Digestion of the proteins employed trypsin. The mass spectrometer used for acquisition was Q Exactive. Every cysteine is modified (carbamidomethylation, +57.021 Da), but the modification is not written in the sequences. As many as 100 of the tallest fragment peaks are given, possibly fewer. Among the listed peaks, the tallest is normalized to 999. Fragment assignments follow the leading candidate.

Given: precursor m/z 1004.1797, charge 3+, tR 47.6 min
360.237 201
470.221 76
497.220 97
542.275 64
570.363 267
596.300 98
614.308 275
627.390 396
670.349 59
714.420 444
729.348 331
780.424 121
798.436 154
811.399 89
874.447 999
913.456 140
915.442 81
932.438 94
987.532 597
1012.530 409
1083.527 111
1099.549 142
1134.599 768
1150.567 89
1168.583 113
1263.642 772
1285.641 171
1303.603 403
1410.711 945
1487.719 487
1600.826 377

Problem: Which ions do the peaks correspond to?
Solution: 570.363 = y5, 627.390 = y6 +G, 714.420 = y7 +S, 874.447 = y8 +C, 987.532 = y9 +I, 1134.599 = y10 +F, 1263.642 = y11 +E, 1410.711 = y12 +F, 798.436 = b8, 913.456 = b9 +D, 1012.530 = b10 +V, 1099.549 = b11 +S, 1487.719 = b15, 1600.826 = b16 +L, 811.399 = y14-NH3++, 780.424 = b8-H2O, 1168.583 = b12-H2O

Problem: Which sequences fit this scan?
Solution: ALPTTNTVDVSSVSDLFEFICSGPLVNK
Certainty: 99%

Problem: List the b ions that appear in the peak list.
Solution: b8, b9, b10, b11, b15 and b16.

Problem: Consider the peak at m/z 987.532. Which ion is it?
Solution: For m/z 987.532, the assignment is y9: the last 9 residues (ICSGPLVNK), charge 1+.